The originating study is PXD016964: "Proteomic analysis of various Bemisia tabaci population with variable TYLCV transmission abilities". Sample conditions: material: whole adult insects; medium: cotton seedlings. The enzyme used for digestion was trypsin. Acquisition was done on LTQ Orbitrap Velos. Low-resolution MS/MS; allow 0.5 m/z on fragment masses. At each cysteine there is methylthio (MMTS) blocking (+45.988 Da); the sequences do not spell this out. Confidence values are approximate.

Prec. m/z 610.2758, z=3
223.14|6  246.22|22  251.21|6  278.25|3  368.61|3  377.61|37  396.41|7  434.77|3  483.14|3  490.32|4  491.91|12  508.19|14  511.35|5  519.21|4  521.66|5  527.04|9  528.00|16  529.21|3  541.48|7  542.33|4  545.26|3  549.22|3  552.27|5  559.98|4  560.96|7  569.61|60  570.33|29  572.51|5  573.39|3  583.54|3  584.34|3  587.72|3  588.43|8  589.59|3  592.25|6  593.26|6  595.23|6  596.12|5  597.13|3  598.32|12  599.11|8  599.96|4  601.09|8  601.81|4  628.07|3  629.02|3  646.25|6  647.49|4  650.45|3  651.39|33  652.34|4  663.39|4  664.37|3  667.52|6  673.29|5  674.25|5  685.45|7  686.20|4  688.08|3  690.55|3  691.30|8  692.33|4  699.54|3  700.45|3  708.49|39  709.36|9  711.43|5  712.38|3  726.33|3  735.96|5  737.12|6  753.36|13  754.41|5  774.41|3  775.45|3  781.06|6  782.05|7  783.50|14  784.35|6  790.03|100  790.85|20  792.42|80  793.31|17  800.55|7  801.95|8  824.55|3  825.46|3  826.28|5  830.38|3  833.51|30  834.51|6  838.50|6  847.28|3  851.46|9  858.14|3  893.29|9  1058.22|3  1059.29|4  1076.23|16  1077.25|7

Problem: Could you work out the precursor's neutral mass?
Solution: 1827.806 Da, found by subtracting 1.00728 from the m/z and multiplying the difference by 3.

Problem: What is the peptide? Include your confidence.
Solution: YSYNYGVNDPHTGDVK
Confidence in the match: high

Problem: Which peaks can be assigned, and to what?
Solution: y2 at 246.22, y7++ at 377.61, y9++ at 491.91, y5 at 519.21, y14+++ at 527.04, b4 at 528.00, y11++ at 569.61, y12++ at 651.39, b5 at 691.30, b5 13C at 692.33, y13++ at 708.49, y7 at 753.36, y7 13C at 754.41, b14-H2O++ at 783.50, y14++ at 790.03, b14++ at 792.42, y15++ at 833.51, b7 at 847.28, y8-NH3 at 851.46, b9 at 1076.23, b9 13C at 1077.25

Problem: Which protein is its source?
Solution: Cuticular protein (BEMITA_LOCUS12801, A0A9P0AK44), residues 172 to 187.